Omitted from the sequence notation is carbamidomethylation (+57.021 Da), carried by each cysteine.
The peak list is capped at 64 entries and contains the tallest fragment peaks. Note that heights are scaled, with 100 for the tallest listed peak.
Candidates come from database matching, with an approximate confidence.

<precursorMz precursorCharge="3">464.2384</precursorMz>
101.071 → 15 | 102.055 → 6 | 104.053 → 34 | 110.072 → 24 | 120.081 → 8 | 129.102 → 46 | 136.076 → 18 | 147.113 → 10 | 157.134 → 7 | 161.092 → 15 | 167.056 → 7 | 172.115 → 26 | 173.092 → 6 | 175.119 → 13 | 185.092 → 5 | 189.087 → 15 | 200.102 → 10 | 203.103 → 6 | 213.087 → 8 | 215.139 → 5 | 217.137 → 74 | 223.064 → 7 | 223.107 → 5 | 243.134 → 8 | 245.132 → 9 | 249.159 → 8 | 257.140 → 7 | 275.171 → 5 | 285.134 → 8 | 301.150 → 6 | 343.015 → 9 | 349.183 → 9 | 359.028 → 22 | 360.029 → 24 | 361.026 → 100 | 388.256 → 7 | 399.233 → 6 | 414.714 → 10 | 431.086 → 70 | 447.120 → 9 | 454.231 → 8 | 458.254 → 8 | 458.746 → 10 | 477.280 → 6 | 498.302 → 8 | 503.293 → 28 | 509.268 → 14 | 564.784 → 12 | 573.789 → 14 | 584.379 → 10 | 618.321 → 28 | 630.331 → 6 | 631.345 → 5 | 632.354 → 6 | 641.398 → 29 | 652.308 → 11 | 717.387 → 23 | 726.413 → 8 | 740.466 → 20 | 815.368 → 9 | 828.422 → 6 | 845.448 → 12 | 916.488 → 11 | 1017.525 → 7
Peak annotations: 147.113 = y1 +K; 503.293 = y4 +ERA; 618.321 = y5 +D; 717.387 = y6 +V; 845.448 = y7 +Q; 916.488 = y8 +A; 458.746 = y8^2; 1017.525 = y9 +T; 509.268 = y9^2; 573.789 = y10^2 +E; 630.331 = y11^2 +I; 245.132 = b2 +MI; 129.102 = y1-H2O; 301.150 = y5-NH3^2; 828.422 = y7-NH3; 414.714 = y7-NH3^2; 564.784 = y10-H2O^2; 217.137 = a2; 101.071 = Imm-Q; 102.055 = Imm-E; 104.053 = Imm-M
Best match: MIETAQVDERAK
Estimated probability: 0.99
Alternatives: -
Mods: none; Matched intensity: 39%
Probable second peptide in the scan: TSVGPVIQK [z=2] - 189.087 = b2; 275.171 = y2; 388.256 = y3; 584.379 = y5; 641.398 = y6; 740.466 = y7

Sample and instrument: Organisms in this study: Homo sapiens and Mus musculus. Enzyme used for proteolysis: trypsin. Instrument = Q Exactive.